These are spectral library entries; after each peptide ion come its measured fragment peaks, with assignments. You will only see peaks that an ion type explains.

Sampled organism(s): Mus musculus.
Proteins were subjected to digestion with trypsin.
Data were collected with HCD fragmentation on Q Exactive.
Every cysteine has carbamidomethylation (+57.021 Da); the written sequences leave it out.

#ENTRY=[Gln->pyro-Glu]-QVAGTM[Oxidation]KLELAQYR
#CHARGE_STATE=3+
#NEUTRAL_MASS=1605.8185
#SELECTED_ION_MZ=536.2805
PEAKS
m/z: 129.066 Int.: 13 <int. AG>; m/z: 136.075 Int.: 25 <imm(Y)>; m/z: 158.092 Int.: 15 <y1-NH3>; m/z: 159.076 Int.: 8 <int. GT>; m/z: 175.119 Int.: 64 <y1>
m/z: 183.112 Int.: 81 <a2>; m/z: 200.102 Int.: 8 <int. AQ>; m/z: 211.107 Int.: 18 <b2>; m/z: 215.139 Int.: 69 <int. LE-CO>; m/z: 225.123 Int.: 8 <int. LE-H2O>
m/z: 243.134 Int.: 23 <int. LE>; m/z: 254.150 Int.: 10 <a3>; m/z: 276.137 Int.: 23 <int. M[Oxidation]K>; m/z: 282.144 Int.: 19 <b3>; m/z: 321.155 Int.: 16 <b4-H2O>
m/z: 338.182 Int.: 30 <y2>; m/z: 339.166 Int.: 9 <b4>; m/z: 422.203 Int.: 22 <b5-H2O>; m/z: 434.206 Int.: 8 <int. GTM[Oxidation]K>; m/z: 440.213 Int.: 10 <b5>
m/z: 449.212 Int.: 12 <y3-NH3>; m/z: 466.240 Int.: 62 <y3>; m/z: 520.249 Int.: 10 <y4-NH3>; m/z: 569.238 Int.: 23 <b6-H2O>; m/z: 631.346 Int.: 18 <y11-CH4SO++>
m/z: 650.361 Int.: 100 <y5>; m/z: 654.342 Int.: 9 <y11-H2O++>; m/z: 663.346 Int.: 13 <y11++>; m/z: 761.392 Int.: 13 <y6-H2O>; m/z: 779.403 Int.: 71 <y6>
m/z: 892.488 Int.: 53 <y7>; m/z: 957.470 Int.: 20 <b9>; m/z: 1020.582 Int.: 14 <y8>
$$$$
Certainty: near certain